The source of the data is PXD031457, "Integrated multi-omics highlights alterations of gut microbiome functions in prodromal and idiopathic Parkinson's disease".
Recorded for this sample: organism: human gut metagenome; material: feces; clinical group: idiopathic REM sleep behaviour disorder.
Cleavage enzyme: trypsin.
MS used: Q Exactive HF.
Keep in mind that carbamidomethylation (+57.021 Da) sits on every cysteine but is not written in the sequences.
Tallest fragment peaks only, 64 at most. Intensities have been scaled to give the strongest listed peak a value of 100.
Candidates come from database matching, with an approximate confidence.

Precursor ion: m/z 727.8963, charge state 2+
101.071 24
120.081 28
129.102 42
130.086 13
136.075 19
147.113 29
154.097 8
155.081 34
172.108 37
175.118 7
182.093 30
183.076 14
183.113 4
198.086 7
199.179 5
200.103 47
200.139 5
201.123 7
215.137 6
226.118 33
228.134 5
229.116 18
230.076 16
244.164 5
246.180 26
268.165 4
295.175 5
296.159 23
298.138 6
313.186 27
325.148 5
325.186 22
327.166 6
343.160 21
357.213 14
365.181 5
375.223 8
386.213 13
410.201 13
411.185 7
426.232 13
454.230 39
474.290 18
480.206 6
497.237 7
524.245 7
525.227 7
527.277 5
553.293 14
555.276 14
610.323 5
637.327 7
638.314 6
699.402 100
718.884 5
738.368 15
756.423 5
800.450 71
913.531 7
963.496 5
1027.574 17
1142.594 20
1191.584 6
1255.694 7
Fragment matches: 147.113 y1 | 246.180 y2 | 375.223 y3 | 474.290 y4 | 699.402 y6 | 800.450 y7 | 913.531 y8 | 1027.574 y9 | 1142.594 y10 | 1255.694 y11 | 200.103 b2 | 313.186 b3 | 129.102 y1-H2O | 130.086 y1-NH3 | 357.213 y3-H2O | 182.093 b2-H2O | 183.076 b2-NH3 | 295.175 b3-H2O | 296.159 b3-NH3 | 410.201 b4-H2O | 411.185 b4-NH3 | 524.245 b5-H2O | 525.227 b5-NH3 | 637.327 b6-H2O | 638.314 b6-NH3 | 738.368 b7-H2O | 963.496 b9-H2O | 1191.584 b11-H2O | 101.071 a1 | 172.108 a2 | 718.884 precursor-H2O²⁺ | 200.139 int NI-CO | 201.123 int LD-CO | 215.137 int IT | 226.118 int PQ | 228.134 int NI | 229.116 int LD | 230.076 int DN | 325.186 int PQV | 327.166 int TPQ | 343.160 int LDN | 426.232 int NITP | 454.230 int PQVE | 553.293 int PQVEV
Possible peptides:
#1 QALDNITPQVEVK: 0.99
Modifications: none; Calculated mass: 1453.7777 Da; Error: +0.3 ppm; Bonds covered: 10 of 12; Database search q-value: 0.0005; Neutral mass: 1453.778 Da; Stretches of unproven order: Q1-A2, P8-Q9